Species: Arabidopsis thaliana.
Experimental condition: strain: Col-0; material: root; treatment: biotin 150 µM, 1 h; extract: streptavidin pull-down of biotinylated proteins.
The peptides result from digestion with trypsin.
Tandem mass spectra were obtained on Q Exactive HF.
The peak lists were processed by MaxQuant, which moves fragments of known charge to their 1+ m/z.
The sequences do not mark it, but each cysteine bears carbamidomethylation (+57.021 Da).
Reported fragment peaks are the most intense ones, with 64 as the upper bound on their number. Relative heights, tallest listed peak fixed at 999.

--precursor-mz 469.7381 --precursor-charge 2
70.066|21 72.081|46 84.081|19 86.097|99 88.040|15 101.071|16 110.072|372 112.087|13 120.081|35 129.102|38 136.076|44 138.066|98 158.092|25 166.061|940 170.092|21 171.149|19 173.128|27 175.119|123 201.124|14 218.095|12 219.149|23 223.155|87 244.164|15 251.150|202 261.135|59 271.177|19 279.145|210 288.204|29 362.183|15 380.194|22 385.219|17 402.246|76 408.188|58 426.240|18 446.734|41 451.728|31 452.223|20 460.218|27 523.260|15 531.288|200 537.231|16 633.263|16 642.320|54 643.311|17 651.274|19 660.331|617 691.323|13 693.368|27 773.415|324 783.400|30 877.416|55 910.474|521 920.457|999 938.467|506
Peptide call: (fo)-HLEENLR
How sure: good
Chemical formula: C39H63N13O14; Precursor error: -0.1 ppm; Explained intensity: 64%; Backbone bonds with an ion: 6 of 6
Peak annotations:
ion	m/z
L/I immonium	86.097
H immonium	110.072
R-17 immonium	112.087
a1	138.066
y1-17	158.092
b1	166.061
y1	175.119
a2	251.150
b2-18	261.135
y2-17	271.177
b2	279.145
y2	288.204
a3	380.194
y3-17	385.219
y3	402.246
b3	408.188
y4	531.288
b4	537.231
b5-18	633.263
y5-18	642.320
b5	651.274
y5	660.331
y6	773.415
prec	938.467